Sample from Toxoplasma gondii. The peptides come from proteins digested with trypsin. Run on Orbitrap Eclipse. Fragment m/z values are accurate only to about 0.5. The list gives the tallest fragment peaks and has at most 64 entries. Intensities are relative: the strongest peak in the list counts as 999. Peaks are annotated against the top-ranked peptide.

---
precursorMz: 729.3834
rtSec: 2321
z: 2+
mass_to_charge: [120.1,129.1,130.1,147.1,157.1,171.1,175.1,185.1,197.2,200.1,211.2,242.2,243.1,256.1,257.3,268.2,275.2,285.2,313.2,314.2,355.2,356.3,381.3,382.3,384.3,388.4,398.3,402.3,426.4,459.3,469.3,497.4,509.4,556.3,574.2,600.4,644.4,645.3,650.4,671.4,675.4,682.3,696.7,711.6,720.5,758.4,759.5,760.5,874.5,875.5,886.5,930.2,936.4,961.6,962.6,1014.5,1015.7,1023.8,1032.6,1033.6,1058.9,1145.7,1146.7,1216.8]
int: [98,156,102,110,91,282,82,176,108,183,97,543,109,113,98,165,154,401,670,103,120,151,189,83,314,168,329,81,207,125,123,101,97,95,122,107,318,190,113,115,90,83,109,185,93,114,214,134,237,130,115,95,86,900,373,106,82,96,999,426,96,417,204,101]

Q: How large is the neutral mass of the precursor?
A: From (m/z − 1.00728) × 2 we get 1456.752 Da.

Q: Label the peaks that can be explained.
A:
  147.1 y1
  275.2 y2
  388.4 y3
  459.3 y4
  644.4 y6
  759.5 y7
  874.5 y8
  961.6 y9
  1032.6 y10
  1145.7 y11
  1216.8 y12
  171.1 b2
  242.2 b3
  313.2 b4
  426.4 b5
  497.4 b6
  1014.5 y10-H2O
  285.2 a4
  398.3 a5
  671.4 a8
  720.5 prec-H2O^2
  760.5 y7+i
  875.5 y8+i
  962.6 y9+i
  1015.7 y10-H2O+i
  1033.6 y10+i
  1146.7 y11+i

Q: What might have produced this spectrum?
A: LGAALASDDGQALQK (confidence 99%)

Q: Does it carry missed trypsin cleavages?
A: No missed cleavages.

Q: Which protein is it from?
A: DNA/RNA non-specific endonuclease (TGME49_208710, S8FF13), residues 200 to 214.

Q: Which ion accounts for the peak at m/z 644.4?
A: The annotation at m/z 644.4 is y6, which stands for the last 6 residues (GQALQK), charge 1+.